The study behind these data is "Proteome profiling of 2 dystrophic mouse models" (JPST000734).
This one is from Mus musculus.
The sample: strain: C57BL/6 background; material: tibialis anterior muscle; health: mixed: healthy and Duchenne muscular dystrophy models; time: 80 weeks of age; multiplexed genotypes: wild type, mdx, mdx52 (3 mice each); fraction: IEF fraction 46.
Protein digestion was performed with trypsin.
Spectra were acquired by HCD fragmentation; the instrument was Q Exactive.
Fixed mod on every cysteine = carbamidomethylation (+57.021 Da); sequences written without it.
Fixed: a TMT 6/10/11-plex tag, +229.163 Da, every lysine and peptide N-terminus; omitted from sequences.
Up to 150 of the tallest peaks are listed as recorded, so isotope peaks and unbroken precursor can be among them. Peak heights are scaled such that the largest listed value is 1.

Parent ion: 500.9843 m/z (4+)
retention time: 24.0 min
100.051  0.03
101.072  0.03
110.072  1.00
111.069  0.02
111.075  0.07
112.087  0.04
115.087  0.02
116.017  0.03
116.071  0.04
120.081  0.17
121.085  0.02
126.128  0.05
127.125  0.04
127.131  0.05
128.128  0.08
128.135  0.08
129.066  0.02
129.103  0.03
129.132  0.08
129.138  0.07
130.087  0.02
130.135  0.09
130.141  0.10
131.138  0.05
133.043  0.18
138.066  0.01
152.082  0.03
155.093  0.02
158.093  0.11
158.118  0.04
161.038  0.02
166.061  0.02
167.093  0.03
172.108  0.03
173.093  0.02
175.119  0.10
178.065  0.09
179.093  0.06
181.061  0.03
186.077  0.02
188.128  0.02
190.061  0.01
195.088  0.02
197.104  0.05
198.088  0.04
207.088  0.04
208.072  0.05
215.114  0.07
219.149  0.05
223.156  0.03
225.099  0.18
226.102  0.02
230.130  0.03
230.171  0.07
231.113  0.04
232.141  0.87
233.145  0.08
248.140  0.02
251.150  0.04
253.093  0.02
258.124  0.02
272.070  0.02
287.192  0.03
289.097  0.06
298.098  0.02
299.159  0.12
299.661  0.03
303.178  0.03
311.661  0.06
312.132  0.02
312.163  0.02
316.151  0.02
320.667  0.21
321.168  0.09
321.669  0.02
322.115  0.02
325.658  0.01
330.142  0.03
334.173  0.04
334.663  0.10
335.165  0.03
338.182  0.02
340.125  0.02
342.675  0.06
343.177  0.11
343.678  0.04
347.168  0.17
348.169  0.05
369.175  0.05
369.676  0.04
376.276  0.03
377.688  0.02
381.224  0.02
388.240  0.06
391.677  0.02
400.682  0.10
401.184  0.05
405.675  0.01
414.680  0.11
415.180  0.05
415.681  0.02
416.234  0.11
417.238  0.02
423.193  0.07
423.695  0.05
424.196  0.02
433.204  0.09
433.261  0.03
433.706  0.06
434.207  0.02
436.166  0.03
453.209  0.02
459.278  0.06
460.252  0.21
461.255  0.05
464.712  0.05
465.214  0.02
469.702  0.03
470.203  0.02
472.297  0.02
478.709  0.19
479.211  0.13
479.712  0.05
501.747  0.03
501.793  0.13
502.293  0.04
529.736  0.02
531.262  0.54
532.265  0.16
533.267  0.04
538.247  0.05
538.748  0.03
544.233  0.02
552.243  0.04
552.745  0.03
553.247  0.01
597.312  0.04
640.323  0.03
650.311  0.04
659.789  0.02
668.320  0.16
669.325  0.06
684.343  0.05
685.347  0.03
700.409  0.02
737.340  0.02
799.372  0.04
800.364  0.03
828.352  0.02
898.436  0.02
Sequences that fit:
#1 GEDHCQFVDSHLDGR (prob. 0.99)
Formula: C80[13C]4H126N25[15N]O29S | Calculated mass: 1999.9009 Da | Error: +3.6 ppm | Explained intensity: 72% | Cleavages seen: 14 of 14 | Stretches of unproven order: none
Peaks accounted for: imm. Q at 101.072 | imm. H at 110.072 | imm. H iso1 at 111.075 | imm. R-NH3 at 112.087 | imm. F at 120.081 | imm. F iso1 at 121.085 | tag reporter at 126.128 | tag reporter at 127.125 | tag reporter at 127.131 | tag reporter at 128.128 | tag reporter at 128.135 | tag reporter at 129.132 | tag reporter at 129.138 | tag reporter at 130.135 | tag reporter at 130.141 | tag reporter at 131.138 | imm. C(cam) at 133.043 | y(1)-NH3 at 158.093 | y(1) at 175.119 | internal SH-CO at 197.104 | internal SH-H2O at 207.088 | y(2)-NH3 at 215.114 | internal HL-CO at 223.156 | internal SH at 225.099 | internal SH iso1 at 226.102 | whole tag at 230.171 | y(2) at 232.141 | y(2) iso1 at 233.145 | internal HL at 251.150 | internal DH at 253.093 | b(1) at 287.192 | internal CQ at 289.097 | internal HC at 298.098 | y(5)^2 at 299.159 | y(5)^2 iso1 at 299.661 | internal DSH-H2O at 322.115 | b(4)-H2O^2 at 325.658 | y(3)-NH3 at 330.142 | b(4)^2 at 334.663 | b(4)^2 iso1 at 335.165 | internal SHL at 338.182 | internal DSH at 340.125 | y(6)^2 at 342.675 | y(3) at 347.168 | y(3) iso1 at 348.169 | a(2) at 388.240 | y(7)-NH3^2 at 391.677 | b(5)-H2O^2 at 405.675 | b(5)^2 at 414.680 | b(5)^2 iso1 at 415.180 | b(5)^2 iso2 at 415.681 | b(2) at 416.234 | b(2) iso1 at 417.238 | internal CQF at 436.166 | internal DSHL at 453.209 | y(4) at 460.252 | y(4) iso1 at 461.255 | b(6)-H2O^2 at 469.702 | b(6)-H2O^2 iso1 at 470.203 | b(6)^2 at 478.709 | b(6)^2 iso1 at 479.211 | b(6)^2 iso2 at 479.712 | b(3) at 531.262 | b(3) iso1 at 532.265 | b(3) iso2 at 533.267 | b(7)^2 at 552.243 | b(7)^2 iso1 at 552.745 | b(7)^2 iso2 at 553.247 | y(5) at 597.312 | a(4) at 640.323 | b(4)-H2O at 650.311 | b(4) at 668.320 | b(4) iso1 at 669.325 | y(6) at 684.343 | y(6) iso1 at 685.347 | y(7) at 799.372 | b(5) at 828.352 | y(8) at 898.436